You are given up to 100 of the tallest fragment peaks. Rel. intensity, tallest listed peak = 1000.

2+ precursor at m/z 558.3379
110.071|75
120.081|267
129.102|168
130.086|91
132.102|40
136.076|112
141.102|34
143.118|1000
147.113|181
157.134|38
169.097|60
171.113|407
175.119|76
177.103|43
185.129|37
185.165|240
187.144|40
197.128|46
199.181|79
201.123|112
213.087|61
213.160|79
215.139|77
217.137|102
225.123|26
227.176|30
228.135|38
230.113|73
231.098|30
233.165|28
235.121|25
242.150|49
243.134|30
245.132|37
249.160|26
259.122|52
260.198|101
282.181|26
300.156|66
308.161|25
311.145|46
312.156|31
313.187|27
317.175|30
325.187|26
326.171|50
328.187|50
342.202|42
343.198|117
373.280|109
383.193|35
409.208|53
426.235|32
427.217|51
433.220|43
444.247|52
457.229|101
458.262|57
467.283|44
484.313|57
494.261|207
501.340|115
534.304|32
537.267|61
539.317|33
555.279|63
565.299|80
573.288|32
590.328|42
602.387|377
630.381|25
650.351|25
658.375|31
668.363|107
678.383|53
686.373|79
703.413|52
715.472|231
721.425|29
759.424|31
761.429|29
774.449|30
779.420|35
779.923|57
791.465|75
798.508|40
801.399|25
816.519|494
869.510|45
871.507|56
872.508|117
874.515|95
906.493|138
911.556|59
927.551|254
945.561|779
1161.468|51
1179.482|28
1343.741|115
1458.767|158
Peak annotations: y1-H2O 129.102; y1-NH3 130.086; a2 143.118; y1 147.113; b2 171.113; int. TL-CO 187.144; int. TL-H2O 197.128; int. LL-CO 199.181; int. ET-H2O 213.087; int. TL 215.139; int. LL 227.176; int. TQ 230.113; int. ET 231.098; int. QL 242.150; y2 260.198; b3 300.156; int. LTQ-H2O 325.187; int. LTQ 343.198; y3 373.280; b4-H2O 383.193; int. TLTQ 444.247; y4-NH3 484.313; y4 501.340; y5 602.387; y6 715.472; y7-H2O 798.508; y7 816.519; y8-H2O 927.551; y8 945.561
Assignment: AVETLTQLLK (prob. 99%)
Mods: none
Matched intensity: 54%
Bonds covered: 8 of 9
Measured neutral mass: 1114.661 Da
Cleavage: one end was not made by the enzyme
Order not shown by the fragments: A1-V2

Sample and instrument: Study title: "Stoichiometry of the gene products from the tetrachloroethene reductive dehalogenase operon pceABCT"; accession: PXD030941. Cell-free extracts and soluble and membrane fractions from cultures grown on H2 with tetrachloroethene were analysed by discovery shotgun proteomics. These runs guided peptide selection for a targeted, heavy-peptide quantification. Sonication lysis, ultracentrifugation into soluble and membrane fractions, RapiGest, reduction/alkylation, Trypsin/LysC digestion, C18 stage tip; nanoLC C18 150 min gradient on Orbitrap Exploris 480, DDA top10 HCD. Protein cleavage by trypsin. The instrument in this experiment was Orbitrap Exploris 480.